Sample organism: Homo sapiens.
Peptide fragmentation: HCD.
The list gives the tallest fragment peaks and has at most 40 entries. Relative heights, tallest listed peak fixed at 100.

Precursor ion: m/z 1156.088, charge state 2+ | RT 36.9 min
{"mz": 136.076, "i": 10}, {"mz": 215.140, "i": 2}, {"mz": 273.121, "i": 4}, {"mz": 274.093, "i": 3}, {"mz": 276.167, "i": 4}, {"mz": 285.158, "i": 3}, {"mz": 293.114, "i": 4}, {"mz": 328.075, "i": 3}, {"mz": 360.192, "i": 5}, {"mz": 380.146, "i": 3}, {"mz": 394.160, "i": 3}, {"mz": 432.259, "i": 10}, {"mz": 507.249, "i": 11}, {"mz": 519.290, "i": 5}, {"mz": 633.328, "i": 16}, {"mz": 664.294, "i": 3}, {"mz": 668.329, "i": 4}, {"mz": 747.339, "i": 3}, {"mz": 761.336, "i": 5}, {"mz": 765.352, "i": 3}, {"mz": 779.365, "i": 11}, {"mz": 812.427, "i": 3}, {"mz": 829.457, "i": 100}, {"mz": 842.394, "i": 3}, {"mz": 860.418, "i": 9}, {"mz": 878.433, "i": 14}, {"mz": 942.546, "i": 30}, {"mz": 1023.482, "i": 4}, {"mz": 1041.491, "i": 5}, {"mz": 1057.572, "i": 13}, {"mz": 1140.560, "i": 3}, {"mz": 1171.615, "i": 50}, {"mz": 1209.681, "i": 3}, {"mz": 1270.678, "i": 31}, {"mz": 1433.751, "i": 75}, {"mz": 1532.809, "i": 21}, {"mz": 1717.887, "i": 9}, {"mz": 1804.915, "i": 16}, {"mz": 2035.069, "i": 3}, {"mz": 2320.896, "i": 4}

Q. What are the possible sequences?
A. ITYESGQVYVNDLPVNSGVTR
ID confidence: 0.99
Alternatives: none in contention

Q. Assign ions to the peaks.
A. [(276.167, "y_2"), (432.259, "y_4"), (519.290, "y_5"), (633.328, "y_6"), (829.457, "y_8"), (942.546, "y_9"), (1057.572, "y_10"), (1171.615, "y_11"), (1270.678, "y_12"), (1433.751, "y_13"), (1532.809, "y_14"), (1717.887, "y_16"), (1804.915, "y_17"), (215.140, "b_2"), (507.249, "b_4"), (779.365, "b_7"), (878.433, "b_8"), (1041.491, "b_9"), (1140.560, "b_10"), (812.427, "y_8-NH3"), (360.192, "b_3-H2O"), (761.336, "b_7-H2O"), (860.418, "b_8-H2O"), (1023.482, "b_9-H2O"), (273.121, "internal SGQ"), (285.158, "internal GQV"), (293.114, "internal YE"), (380.146, "internal YES"), (394.160, "internal TYE"), (136.076, "imm. Y")]

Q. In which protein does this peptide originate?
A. Glycoprotein integral membrane protein 1 (GINM1, Q9NU53), residues 65 to 85.

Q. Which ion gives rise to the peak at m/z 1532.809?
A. m/z 1532.809 is labelled y_14, which refers to the last 14 residues (VYVNDLPVNSGVTR), charge 1+.

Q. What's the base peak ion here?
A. The annotation at m/z 829.457 is y_8, which stands for the last 8 residues (PVNSGVTR), charge 1+.

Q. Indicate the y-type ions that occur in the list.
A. y2, y4, y5, y6, y8, y9, y10, y11, y12, y13, y14, y16 and y17.